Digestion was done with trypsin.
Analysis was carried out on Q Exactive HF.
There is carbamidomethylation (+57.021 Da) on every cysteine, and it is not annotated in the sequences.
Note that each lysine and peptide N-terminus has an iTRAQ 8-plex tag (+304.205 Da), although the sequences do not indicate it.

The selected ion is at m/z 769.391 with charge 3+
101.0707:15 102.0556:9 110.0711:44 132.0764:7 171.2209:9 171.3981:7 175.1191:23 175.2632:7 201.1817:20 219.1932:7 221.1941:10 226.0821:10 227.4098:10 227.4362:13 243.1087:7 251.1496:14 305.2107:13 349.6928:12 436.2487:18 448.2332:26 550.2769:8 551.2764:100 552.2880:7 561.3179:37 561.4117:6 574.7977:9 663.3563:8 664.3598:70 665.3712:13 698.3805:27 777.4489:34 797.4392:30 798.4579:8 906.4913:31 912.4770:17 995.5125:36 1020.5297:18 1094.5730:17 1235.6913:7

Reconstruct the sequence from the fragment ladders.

A neutral mass of 2305.151 Da follows from the precursor at m/z 769.391 with charge 3+.

y series read C-terminus first; origin at water plus a proton (19.018):
y1 175.1191: +156.1013 = R
y(n) 448.2332: +273.1141 = possibly C(+57.02) + L/I, or S + W
y(n) 561.3179: +113.0847 = L/I
y(n) 698.3805: +137.0626 = H
y(n) 797.4392: +99.0587 = V
y(n) 912.4770: +115.0378 = D
The last y ion falls 1393.68 short of MH+, which corresponds to residues not identified by this step

b series, N-terminal residue first, counted from a proton (1.007):
b1 436.2487: +435.2414 = M with the terminal +304.21
b2 551.2764: +115.0277 = D
b3 664.3598: +113.0834 = L/I
b4 777.4489: +113.0891 = L/I
b5 906.4913: +129.0424 = E
b6 1020.5297: +114.0384 = N

Across the two ladders, b 1020.5297 to the complement of y 912.4770: 374.16 = residues not identified by this step

That gives MDLLEN<gap 374.16>DVHL<gap 273.1141>R; these steps do not settle the rest. Leu and Ile weigh the same, so both are written L.

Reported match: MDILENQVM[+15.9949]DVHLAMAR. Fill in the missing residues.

The gap of 374.16 is QVM[+15.9949], calculated 374.162.
The gap of 273.1141 is AMA, calculated 273.115.
Whole peptide: calculated 2305.154 Da, measured 2305.151.

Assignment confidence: confident, 99%
Marked peaks: 551.2764 (b2), 664.3598 (b3), 110.0711 (imm. H), 561.3179 (y5), 995.5125 (y9-64), 777.4489 (b4), 906.4913 (b5), 797.4392 (y7), 698.3805 (y6), 448.2332 (y4), 175.1191 (y1), 436.2487 (b1), 1020.5297 (b6), 912.4770 (y8), 1094.5730 (y10-64), 101.0707 (imm. Q), 251.1496 (int(HL)), 305.2107 (intact tag), 349.6928 (y6^2), 102.0556 (imm. E), 243.1087 (int(NQ))